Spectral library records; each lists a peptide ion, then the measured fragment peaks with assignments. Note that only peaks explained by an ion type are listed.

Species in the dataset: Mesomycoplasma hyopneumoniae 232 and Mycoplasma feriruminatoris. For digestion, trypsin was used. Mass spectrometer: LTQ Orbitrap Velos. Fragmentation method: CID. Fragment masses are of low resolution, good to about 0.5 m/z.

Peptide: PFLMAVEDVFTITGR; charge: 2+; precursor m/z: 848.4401
245.2	6	b2
333.2	12	y3
358.2	24	b3
359.2	8	b3 M+1
429.4	3	y4-NH3
446.3	8	y4
461.2	6	a4
489.3	12	b4
490.4	3	b4 M+1
532.3	10	a5
547.3	21	y5
548.4	5	y5 M+1
560.2	34	b5
561.4	8	b5 M+1
631.4	6	a6
659.3	23	b6
660.4	6	b6 M+1
694.4	40	y6
695.3	15	y6 M+1
788.4	13	b7
789.5	6	b7 M+1
793.5	23	y7
794.5	8	y7 M+1
903.6	14	b8
904.5	7	b8 M+1
908.5	38	y8
909.5	22	y8 M+1
1002.6	14	b9
1003.5	8	b9 M+1
1019.6	4	y9-H2O
1020.6	5	y9-NH3
1037.6	100	y9
1038.5	49	y9 M+1
1136.7	59	y10
1137.7	39	y10 M+1
1149.5	12	b10
1150.6	5	b10 M+1
1207.7	46	y11
1208.7	28	y11 M+1
1338.8	24	y12
1339.9	24	y12 M+1
1345.8	7	b12-H2O
1346.7	5	b12-H2O M+1
1451.9	17	y13
1452.9	9	y13 M+1
Conf.: confident

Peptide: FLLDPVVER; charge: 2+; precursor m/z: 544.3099
233.2	33	a2
261.1	38	b2
304.2	3	y2
374.2	8	b3
403.3	3	y3
489.3	42	b4
490.4	5	b4 M+1
599.4	71	y5
600.4	11	y5 M+1
714.4	51	y6
715.4	11	y6 M+1
784.5	2	b7
827.5	100	y7
828.5	25	y7 M+1
940.6	3	y8
Conf.: confident

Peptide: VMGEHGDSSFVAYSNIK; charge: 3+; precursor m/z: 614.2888
348.3	2	y6 2+
374.3	4	y3
397.8	4	y7 2+
461.3	16	y4
471.3	3	y8 2+
524.2	18	b10 2+
573.9	32	b11 2+
583.3	3	a6
624.4	57	y5
625.4	12	y5 M+1
695.4	100	y6
696.4	23	y6 M+1
726.3	3	b7
734.5	6	b14 2+
791.5	3	b15 2+
794.6	27	y7
795.6	8	y7 M+1
806.1	16	y15 2+
848.0	5	b16 2+
900.4	5	b9
901.4	2	b9 M+1
1029.5	3	b10-H2O
1047.5	29	b10
1048.5	11	b10 M+1
1146.6	3	b11
Conf.: confident

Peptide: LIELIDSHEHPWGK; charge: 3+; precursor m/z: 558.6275
199.1	6	a2
227.1	4	b2
356.2	2	b3
487.3	3	y4
488.4	1	y4 M+1
489.4	4	y8 2+
603.5	12	y10 2+
660.1	17	y11 2+
715.6	16	y12-H2O 2+
724.6	100	y12 2+
781.2	6	y13 2+
Conf.: confident

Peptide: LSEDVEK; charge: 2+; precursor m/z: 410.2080
173.1	14	a2
183.1	2	b2-H2O
201.1	20	b2
276.2	2	y2
312.2	4	b3-H2O
375.2	7	y3
376.4	2	y3 M+1
445.2	3	b4
490.3	16	y4
491.3	5	y4 M+1
601.3	5	y5-H2O
619.3	100	y5
620.3	25	y5 M+1
673.4	3	b6
688.4	7	y6-H2O
706.3	80	y6
707.3	23	y6 M+1
Conf.: confident

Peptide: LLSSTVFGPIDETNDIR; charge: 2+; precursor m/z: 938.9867
288.2	2	y2
314.2	2	b3
484.3	2	b5-H2O
565.3	6	y10 2+
583.4	6	b6-H2O
601.4	4	b6
618.4	5	y5
638.8	3	y11 2+
730.5	8	b7-H2O
747.4	9	y6
748.4	5	b7
805.5	3	b8
862.4	19	y7
863.5	4	y7 M+1
1072.6	54	y9
1073.6	18	y9 M+1
1129.6	100	y10
1258.6	2	y11-H2O
1276.7	85	y11
1277.7	40	y11 M+1
1375.9	11	y12
1376.7	5	y12 M+1
1476.8	4	y13
Conf.: confident